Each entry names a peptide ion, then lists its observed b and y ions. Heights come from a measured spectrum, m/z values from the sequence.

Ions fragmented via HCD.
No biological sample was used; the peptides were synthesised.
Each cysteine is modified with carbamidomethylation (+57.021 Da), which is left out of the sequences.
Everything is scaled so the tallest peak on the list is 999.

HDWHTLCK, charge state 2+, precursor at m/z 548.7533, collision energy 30
147.113 427 y1
253.093 999 b2
307.143 972 y2
339.143 329 b5 2+
420.228 161 y3
439.172 263 b3
475.701 419 b7 2+
480.224 157 y7 2+
521.275 306 y4
576.231 155 b4
658.334 270 y5
677.279 132 b5
790.363 271 b6
844.413 897 y6
950.394 91 b7
959.440 783 y7

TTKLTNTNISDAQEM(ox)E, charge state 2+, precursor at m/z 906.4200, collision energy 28
148.060 78 y1
203.103 40 b2
295.096 999 y2
331.198 102 b3
424.138 419 y3
444.282 222 b4
494.277 15 b9 2+
545.329 181 b5
552.197 195 y4
595.307 36 b11 2+
623.234 154 y5
630.825 27 b12 2+
659.372 114 b6
694.854 59 b13 2+
738.261 67 y6
759.376 185 b14 2+
760.420 117 b7
825.293 328 y7
832.893 84 b15 2+
938.377 72 y8
987.547 416 b9
1052.420 65 y9
1074.579 114 b10
1153.468 36 y10
1189.606 190 b11
1260.643 178 b12
1267.511 37 y11
1368.558 36 y12
1388.702 233 b13
1517.744 193 b14

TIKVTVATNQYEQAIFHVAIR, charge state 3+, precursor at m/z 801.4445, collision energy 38
175.119 999 y1
215.139 556 b2
288.203 184 y2
343.234 235 b3
359.240 481 y3
442.302 358 b4
458.309 467 y4
528.806 141 b10 2+
595.367 576 y5
742.436 892 y6
855.520 528 y7
926.557 554 y8
1054.616 579 y9
1183.658 441 y10
1346.722 423 y11
1474.780 132 y12

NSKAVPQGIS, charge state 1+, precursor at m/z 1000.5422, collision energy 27
401.214 122 b4
500.283 477 b5
501.267 999 y5
597.336 62 b6
600.335 58 y6
725.394 52 b7
895.500 237 b9